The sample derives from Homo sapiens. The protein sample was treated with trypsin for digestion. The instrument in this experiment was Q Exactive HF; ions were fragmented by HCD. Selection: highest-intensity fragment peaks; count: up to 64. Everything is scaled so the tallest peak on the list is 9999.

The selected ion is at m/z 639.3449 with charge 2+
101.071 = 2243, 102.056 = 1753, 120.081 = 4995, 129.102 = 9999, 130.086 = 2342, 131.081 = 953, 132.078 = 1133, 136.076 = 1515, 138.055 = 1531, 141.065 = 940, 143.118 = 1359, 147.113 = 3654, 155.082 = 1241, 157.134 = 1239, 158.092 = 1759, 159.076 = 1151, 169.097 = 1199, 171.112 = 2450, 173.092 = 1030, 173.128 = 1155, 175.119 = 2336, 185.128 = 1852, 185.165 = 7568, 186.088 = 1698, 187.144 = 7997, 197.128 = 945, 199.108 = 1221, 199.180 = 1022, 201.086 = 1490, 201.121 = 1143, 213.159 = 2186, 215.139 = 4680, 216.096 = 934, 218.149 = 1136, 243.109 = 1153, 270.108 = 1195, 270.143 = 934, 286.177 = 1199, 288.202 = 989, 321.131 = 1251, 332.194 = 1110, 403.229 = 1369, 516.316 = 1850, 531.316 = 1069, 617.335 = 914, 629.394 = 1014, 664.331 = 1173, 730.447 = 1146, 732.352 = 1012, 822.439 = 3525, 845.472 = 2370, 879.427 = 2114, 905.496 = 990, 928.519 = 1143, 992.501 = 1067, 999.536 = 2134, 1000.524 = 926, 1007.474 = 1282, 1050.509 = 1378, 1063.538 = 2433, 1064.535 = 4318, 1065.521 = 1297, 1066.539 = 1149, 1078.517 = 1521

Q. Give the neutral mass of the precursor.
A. Applying (m/z − 1.00728) × 2 yields 1276.675 Da.

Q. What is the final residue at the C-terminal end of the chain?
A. Lysine (K)

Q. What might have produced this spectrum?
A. TLAM(+15.99)DTILANAK - 0.90

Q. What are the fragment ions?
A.
129.102 y_1-H2O+
130.086 y_1-NH3+
147.113 y_1+
187.144 a_2+
197.128 b_2-H2O+
201.121 y_2-NH3+
215.139 b_2+
218.149 y_2+
286.177 b_3+
332.194 y_3+
403.229 y_4+
516.316 y_5+
629.394 y_6+
730.447 y_7+
845.472 y_8+
992.501 y_9+
1063.538 y_10+

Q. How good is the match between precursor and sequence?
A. m/z calculated: 639.3421. Resulting error: +4.3 ppm.

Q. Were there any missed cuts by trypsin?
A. No missed cleavages.